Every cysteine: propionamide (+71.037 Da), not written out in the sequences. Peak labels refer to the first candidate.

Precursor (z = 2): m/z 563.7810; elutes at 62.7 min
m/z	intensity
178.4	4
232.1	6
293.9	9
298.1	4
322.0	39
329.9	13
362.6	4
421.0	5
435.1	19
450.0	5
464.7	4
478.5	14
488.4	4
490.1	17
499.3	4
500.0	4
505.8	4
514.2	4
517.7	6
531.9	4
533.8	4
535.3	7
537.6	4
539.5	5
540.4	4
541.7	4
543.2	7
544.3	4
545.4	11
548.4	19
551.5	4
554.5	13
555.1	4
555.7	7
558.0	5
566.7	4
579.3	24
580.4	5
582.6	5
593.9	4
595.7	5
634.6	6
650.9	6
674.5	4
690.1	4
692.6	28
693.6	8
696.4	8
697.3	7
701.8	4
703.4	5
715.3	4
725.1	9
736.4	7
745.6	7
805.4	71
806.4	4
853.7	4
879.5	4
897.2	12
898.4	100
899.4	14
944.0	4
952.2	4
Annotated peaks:
y4 478.5
y5 +T 579.3
y6 +I 692.6
y7 +I 805.4
y8(2+) +C 490.1
b2 +FC 322.0
b3 +I 435.1
b4 +I 548.4
y5 13C 580.4
y6 13C 693.6
y7 13C 806.4
Hits: {"FCIITDTSR": "99%"}
Modifications: only the fixed ones
Calculated monoisotopic mass: 1125.5488 Da
Precursor error: -1.2 ppm
Explained intensity: 38%
Protein: Iron-containing alcohol dehydrogenase (Defa_02480, A0ABQ0E565)
Residues: 159-167
Measured neutral mass: 1125.547 Da
Order taken from the database: D6-R9

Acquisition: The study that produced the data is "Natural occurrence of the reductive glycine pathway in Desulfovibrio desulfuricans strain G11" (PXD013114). Source species: Desulfovibrio falkowii. Protein digestion was performed with trypsin. Fragmentation by CID; spectra measured on LTQ Orbitrap. Fragments were measured at unit resolution, so match them within 0.5 m/z.